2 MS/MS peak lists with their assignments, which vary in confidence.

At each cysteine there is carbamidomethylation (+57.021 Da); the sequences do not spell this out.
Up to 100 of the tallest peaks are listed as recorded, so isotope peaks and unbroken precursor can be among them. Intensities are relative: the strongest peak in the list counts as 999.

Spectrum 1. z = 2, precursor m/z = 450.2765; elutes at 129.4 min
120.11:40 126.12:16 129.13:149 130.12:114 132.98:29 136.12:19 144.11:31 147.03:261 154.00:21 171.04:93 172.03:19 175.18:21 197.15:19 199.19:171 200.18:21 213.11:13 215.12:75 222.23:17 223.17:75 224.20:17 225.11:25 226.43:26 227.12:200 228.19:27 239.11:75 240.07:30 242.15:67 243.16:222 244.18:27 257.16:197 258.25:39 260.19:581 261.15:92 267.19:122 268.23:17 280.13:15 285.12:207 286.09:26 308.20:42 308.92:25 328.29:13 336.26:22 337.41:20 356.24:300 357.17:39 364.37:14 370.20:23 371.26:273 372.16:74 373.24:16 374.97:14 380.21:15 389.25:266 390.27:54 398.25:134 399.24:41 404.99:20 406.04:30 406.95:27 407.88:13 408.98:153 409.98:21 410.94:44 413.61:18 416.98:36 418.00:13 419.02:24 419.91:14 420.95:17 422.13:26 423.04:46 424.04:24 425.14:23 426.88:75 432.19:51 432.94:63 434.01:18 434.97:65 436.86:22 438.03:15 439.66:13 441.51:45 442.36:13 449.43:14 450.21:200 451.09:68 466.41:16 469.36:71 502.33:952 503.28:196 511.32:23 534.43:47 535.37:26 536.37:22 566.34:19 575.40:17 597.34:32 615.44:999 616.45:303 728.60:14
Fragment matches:
- y1-H2O, 129.13
- y1, 147.03
- a2 or y2-H2O, 257.16
- b2-H2O, 267.19
- b2, 285.12
- a3, 370.20
- y4-H2O, 371.26
- y4, 389.25
- y4 iso1, 390.27
- b3, 398.25
- b3 iso1, 399.24
- y5, 502.33
- y5 iso1, 503.28
- b4, 511.32
- y6, 615.44
- y6 iso1, 616.45
Best match: QRIIGGQK
ID confidence: 80%

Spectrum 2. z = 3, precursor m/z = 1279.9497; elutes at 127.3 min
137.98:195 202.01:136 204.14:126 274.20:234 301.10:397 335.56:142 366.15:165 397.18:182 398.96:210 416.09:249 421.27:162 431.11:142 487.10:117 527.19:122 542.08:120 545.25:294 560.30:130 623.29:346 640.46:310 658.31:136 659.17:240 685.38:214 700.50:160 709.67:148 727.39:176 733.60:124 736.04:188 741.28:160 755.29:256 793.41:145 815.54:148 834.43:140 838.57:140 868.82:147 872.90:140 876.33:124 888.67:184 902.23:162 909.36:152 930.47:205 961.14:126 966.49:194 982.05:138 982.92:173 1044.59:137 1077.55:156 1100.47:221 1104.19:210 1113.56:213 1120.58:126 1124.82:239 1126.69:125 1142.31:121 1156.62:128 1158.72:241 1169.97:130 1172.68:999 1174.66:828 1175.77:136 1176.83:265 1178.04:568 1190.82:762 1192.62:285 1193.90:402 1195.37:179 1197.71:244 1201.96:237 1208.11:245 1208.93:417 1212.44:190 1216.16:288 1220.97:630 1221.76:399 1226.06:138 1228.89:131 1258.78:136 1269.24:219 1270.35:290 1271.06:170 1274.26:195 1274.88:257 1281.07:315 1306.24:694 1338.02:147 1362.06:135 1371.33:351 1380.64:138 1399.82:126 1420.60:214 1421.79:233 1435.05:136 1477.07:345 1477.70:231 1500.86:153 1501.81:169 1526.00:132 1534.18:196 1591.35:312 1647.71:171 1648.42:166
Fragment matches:
- b2, 202.01
- b3, 301.10
- b4, 416.09
- b5-H2O, 527.19
- b5, 545.25
- b6, 658.31
- b7-NH3, 755.29
- y13++, 888.67
- y7, 930.47
- y20++, 1220.97
- y21++, 1270.35
- precursor-H2O+++, 1274.26
- b13-H2O, 1380.64
- y25++, 1477.07
- y11, 1500.86
- y11 iso1, 1501.81
- y26++, 1534.18
- y28++, 1647.71
Best match: NSVDELNNNVEAVSQTSSSSFQYMYLLKDLWQK
ID confidence: 98%

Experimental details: The sample material stems from Homo sapiens. Conditions of this sample: material: neuron-derived exosomes from blood plasma; extract: L1CAM immunocapture, S-trap tryptic digest. Digestion of the proteins employed trypsin. Run on Orbitrap Fusion, fragmented with HCD. Fragment masses are of low resolution, good to about 0.5 m/z.